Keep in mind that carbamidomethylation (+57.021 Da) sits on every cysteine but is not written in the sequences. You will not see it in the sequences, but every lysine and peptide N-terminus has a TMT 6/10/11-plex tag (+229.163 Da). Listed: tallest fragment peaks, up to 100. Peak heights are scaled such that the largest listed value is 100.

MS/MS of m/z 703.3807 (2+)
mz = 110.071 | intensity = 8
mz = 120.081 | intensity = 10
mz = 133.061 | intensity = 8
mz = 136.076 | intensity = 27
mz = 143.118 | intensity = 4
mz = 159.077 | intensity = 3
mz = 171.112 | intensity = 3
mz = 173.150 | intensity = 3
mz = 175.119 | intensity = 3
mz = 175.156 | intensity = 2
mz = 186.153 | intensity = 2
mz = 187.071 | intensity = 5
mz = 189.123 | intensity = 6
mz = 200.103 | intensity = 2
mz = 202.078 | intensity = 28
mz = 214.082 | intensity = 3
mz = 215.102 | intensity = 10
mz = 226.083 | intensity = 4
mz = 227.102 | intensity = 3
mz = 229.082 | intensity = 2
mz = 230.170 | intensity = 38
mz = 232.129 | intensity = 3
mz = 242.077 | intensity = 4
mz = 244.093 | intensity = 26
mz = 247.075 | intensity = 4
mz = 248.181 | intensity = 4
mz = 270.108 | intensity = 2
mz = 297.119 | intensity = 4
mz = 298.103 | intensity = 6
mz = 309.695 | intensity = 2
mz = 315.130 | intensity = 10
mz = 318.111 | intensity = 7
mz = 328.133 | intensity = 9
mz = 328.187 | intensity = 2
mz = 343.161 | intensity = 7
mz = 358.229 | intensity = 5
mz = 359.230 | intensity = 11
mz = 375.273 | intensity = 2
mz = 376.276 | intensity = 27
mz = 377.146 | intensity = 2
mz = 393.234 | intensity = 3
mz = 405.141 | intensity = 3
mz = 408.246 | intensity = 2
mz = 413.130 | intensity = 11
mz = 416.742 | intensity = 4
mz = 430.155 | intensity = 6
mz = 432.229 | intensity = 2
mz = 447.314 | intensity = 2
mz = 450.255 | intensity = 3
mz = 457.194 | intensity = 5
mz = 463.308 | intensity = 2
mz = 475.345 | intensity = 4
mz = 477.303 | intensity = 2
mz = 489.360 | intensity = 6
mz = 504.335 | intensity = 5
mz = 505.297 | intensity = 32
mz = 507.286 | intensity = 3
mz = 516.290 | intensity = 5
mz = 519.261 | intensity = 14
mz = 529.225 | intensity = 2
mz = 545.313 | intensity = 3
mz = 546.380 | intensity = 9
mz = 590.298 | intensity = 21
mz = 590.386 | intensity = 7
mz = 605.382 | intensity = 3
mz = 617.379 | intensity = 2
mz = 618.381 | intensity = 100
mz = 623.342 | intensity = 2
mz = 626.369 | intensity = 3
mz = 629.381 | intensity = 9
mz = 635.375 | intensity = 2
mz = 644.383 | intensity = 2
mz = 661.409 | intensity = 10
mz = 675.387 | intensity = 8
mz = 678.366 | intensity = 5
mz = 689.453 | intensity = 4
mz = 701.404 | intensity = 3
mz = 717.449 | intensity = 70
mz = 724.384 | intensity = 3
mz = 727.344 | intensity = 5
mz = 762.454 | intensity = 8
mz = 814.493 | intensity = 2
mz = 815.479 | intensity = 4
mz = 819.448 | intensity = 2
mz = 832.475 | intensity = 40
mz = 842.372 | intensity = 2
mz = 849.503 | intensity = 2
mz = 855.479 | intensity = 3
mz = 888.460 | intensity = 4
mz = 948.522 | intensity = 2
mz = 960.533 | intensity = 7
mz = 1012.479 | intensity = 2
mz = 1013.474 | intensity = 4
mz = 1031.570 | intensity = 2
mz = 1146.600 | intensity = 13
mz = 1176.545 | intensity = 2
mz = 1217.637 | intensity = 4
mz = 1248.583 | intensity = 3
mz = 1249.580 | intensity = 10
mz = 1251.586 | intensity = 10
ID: GAFIVDQADAVA
Assignment confidence: 99%
Not ruled out: none found
PTMs: only the fixed ones
Monoisotopic mass: 1404.7452 Da
Share of listed intensity explained: 45%
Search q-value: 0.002
From protein: Copper-binding protein MbnP-like domain-containing protein (EU348_12590, A0A411DNM6)
Location: 100-111
Specificity: one end was not made by the enzyme
Residues the ladder does not order: G1-A2, V11-A12
What each peak is: [(120.081, "Imm-F"), (171.112, "y2-H2O"), (189.123, "y2"), (230.170, "cleaved tag"), (315.130, "int DQA"), (328.187, "int IVD"), (343.161, "int VDQ"), (358.229, "b2"), (430.155, "int DQAD"), (477.303, "a3"), (505.297, "b3"), (590.386, "a4"), (618.381, "b4"), (689.453, "a5"), (717.449, "b5"), (832.475, "b6"), (960.533, "b7"), (1031.570, "b8"), (1146.600, "b9"), (1217.637, "b10")]

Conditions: Taxon: Chryseobacterium sp. P567. Conditions of this sample: strain: WX1; material: cells; time: 24 h; medium: doxycycline degradation medium. Proteins were subjected to digestion with trypsin. The fragmentation method was HCD, and the measurements were made on Orbitrap Exploris 480.